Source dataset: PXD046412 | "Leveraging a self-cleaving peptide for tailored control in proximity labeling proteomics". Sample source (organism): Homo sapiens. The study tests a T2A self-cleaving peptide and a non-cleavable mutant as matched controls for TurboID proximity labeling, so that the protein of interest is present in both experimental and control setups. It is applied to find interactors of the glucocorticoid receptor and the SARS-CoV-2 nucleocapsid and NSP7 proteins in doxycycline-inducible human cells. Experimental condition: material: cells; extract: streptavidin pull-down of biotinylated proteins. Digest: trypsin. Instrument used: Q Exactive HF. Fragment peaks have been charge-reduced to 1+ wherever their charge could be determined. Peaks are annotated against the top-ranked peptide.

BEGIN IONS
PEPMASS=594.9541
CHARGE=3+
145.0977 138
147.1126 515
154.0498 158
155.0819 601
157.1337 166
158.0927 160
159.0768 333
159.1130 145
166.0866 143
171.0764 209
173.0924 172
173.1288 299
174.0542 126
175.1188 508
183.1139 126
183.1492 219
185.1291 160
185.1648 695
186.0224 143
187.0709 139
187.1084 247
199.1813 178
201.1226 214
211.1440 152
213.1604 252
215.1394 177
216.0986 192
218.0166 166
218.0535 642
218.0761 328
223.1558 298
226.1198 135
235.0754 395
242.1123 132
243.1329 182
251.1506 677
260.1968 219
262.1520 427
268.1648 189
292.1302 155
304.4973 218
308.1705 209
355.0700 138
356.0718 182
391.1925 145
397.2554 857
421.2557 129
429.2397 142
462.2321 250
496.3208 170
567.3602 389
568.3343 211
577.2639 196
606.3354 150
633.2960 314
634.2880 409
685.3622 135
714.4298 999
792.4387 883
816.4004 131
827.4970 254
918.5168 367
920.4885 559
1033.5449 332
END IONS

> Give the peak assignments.
ion	m/z
y1 +K	147.11
y2 +L	260.20
y3 +H	397.26
y4 +V	496.32
y5 +A	567.36
y6 +F	714.43
y8 +GF	918.52
y9 +D	1033.54
b2 +VS	187.11
a2	159.11
internal AVH	308.17
internal AVHL	421.26

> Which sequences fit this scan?
VSM[Oxidation]SSQNDGFFAVHLK
Match confidence: 99%

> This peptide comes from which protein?
Unconventional myosin-Ib (MYO1B, O43795), residues 1037 to 1052.

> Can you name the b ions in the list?
b2.

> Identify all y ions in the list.
y1, y2, y3, y4, y5, y6, y8 and y9.